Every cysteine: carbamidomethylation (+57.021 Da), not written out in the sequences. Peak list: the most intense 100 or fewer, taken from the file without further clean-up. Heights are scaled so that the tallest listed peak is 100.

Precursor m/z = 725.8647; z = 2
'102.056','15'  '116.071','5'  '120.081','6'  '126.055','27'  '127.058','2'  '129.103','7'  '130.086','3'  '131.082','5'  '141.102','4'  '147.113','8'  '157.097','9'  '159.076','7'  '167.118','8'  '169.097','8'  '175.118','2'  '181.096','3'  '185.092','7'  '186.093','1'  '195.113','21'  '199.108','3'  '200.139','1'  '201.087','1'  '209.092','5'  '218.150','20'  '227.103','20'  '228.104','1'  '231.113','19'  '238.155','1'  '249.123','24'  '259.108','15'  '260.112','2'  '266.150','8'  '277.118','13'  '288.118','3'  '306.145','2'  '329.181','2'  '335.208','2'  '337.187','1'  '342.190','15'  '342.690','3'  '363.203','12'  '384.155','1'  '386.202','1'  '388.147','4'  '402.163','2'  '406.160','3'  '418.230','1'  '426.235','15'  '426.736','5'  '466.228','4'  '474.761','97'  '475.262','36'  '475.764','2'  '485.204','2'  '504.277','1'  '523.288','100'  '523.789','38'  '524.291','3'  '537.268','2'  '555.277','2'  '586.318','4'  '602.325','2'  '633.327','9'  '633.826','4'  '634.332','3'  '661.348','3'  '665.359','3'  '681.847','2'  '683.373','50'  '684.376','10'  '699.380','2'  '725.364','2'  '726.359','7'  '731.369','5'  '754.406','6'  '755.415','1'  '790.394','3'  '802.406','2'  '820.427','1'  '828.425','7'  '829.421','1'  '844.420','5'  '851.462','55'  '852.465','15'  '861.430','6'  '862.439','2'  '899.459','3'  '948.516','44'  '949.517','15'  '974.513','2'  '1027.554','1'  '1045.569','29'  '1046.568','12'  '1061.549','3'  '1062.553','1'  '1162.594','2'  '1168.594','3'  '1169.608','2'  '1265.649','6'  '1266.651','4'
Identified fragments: y1 = 147.113, y2 = 218.150, y4 = 418.230, y6 = 586.318, y7 = 683.373, y7++ = 342.190, y8 = 754.406, y9 = 851.462, y9++ = 426.235, y10 = 948.516, y10++ = 474.761, y11 = 1045.569, y11++ = 523.288, y13++ = 661.348, b2 = 277.118, b3 = 406.160, y1-H2O = 129.103, y1-NH3 = 130.086, y2-H2O = 200.139, y3-H2O = 329.181, y7-H2O = 665.359, y11-H2O = 1027.554, b2-H2O = 259.108, b3-H2O = 388.147, b4-H2O = 485.204, a1 = 102.056, a2 = 249.123, PA-CO internal = 141.102, PP-CO internal = 167.118, PA internal = 169.097, PP internal = 195.113, EP-CO internal = 199.108, AE internal = 201.087, EP-H2O internal = 209.092, EP internal = 227.103, PPA internal = 266.150, APPA internal = 337.187, PPPA internal = 363.203, PPAAE internal = 466.228, PPAAEA internal = 537.268, imm(F) = 120.081, EP internal M+1 = 228.104, b2-H2O M+1 = 260.112, y7++ M+1 = 342.690, y9++ M+1 = 426.736, y10++ M+1 = 475.262, y10++ M+2 = 475.764, y11++ M+1 = 523.789, y11++ M+2 = 524.291, y7 M+1 = 684.376, y8 M+1 = 755.415, y9 M+1 = 852.465, y10 M+1 = 949.517, y11 M+1 = 1046.568
Suggested sequence: EFEPPPAPPAAEAK
Confidence in the match: firm
PTMs: none; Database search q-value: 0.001; Protein match: OB-fold nucleic acid binding domain protein (MXAN_2808, Q1D8J8); Location: 103-116; Neutral mass: 1449.715 Da

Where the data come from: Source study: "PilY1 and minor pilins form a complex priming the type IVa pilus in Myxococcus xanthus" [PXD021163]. Source species: Myxococcus xanthus DK 1622. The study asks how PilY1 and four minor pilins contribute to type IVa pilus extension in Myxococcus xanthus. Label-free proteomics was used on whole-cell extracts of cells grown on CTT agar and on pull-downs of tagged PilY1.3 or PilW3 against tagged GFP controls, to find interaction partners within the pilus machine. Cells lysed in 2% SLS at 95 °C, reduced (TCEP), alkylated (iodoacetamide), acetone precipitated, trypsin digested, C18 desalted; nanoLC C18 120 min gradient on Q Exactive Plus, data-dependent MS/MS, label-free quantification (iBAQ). enzyme=trypsin.